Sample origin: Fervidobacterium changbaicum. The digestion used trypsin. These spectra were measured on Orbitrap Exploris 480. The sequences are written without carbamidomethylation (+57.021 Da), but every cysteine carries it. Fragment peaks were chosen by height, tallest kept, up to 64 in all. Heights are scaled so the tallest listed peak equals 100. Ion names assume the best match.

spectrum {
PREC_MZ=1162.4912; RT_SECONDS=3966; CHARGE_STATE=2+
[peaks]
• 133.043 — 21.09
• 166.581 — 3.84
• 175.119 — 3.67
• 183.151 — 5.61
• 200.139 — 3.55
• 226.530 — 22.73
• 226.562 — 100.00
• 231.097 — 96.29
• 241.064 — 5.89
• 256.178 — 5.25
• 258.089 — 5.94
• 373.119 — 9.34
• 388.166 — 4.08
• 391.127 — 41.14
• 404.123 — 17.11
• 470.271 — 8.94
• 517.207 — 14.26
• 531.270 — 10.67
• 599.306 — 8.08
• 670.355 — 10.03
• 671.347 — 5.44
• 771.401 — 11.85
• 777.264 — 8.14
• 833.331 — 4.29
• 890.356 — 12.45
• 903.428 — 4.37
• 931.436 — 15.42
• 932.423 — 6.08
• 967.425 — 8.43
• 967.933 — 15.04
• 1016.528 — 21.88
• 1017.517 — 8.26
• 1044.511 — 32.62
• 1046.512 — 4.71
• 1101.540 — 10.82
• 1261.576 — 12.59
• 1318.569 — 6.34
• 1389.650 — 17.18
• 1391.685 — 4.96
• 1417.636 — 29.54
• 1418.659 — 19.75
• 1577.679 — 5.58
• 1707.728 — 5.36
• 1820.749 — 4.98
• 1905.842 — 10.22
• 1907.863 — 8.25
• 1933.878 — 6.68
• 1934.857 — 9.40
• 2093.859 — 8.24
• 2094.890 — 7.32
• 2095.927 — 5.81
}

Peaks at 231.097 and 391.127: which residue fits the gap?
It works out to 160.030, which fits cysteine (C) with carbamidomethylation (residue mass 160.031).

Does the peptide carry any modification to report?
No, none.

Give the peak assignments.
231.097 y2
391.127 y3
256.178 b2
470.271 b4
599.306 b5
670.355 b6
771.401 b7
931.436 b8
1044.511 b9
1101.540 b10
1261.576 b11
1318.569 b12
1417.636 b13
1577.679 b14
1820.749 b16
1933.878 b17
967.425 b17^2
2093.859 b18
373.119 y3-H2O
903.428 a8
1389.650 a13
258.089 internal CP
388.166 internal NLC
404.123 internal CEN
517.207 internal CENL
133.043 immonium C(cam)
967.933 b17^2 13C

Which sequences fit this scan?
1. VRVDEATCIGCGVCENLCPD	0.99

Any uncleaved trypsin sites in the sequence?
No cut occurred after R2, so the count is 1.

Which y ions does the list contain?
y2 and y3.